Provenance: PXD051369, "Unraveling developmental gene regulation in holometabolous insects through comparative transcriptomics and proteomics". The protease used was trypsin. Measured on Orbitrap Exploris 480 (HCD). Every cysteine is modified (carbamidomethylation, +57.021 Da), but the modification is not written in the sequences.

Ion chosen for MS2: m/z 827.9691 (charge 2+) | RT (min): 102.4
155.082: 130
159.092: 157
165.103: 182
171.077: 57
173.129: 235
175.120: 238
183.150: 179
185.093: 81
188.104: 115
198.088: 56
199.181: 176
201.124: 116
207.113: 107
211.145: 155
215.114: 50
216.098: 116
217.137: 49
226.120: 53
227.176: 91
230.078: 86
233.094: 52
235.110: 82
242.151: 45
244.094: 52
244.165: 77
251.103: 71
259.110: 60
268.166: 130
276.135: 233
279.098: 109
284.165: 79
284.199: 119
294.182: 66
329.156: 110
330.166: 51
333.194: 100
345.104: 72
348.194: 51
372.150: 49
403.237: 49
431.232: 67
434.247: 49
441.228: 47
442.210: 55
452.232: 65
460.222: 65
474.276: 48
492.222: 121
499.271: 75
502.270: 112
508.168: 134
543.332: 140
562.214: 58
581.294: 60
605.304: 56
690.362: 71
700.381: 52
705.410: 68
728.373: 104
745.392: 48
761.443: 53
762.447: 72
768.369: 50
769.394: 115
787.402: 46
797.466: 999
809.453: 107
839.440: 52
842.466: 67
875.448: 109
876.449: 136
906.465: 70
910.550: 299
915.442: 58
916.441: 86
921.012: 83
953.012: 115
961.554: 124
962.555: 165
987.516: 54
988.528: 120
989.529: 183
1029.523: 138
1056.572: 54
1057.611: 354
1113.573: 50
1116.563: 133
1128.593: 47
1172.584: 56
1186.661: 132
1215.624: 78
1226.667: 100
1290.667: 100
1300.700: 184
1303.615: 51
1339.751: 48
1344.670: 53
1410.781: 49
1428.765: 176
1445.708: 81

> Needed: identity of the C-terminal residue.
Residue: arginine (R).

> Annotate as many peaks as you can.
y1	175.12
y7	797.47
y8	910.55
y9	1057.61
y10	1186.66
y11	1300.70
y13	1428.77
b2	227.18
b3	284.20
b7	745.39
b6-NH3	581.29
a2	199.18
internal-LGA	242.15
internal-GANE	372.15

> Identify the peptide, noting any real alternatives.
LLGANEFLPQNAVLR
Probability correct: 0.99

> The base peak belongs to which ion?
m/z 797.466 = y7; the last 7 residues (PQNAVLR), charge 1+.

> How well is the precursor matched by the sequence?
That is an error of +2.1 ppm, since the calculated m/z is 827.9674.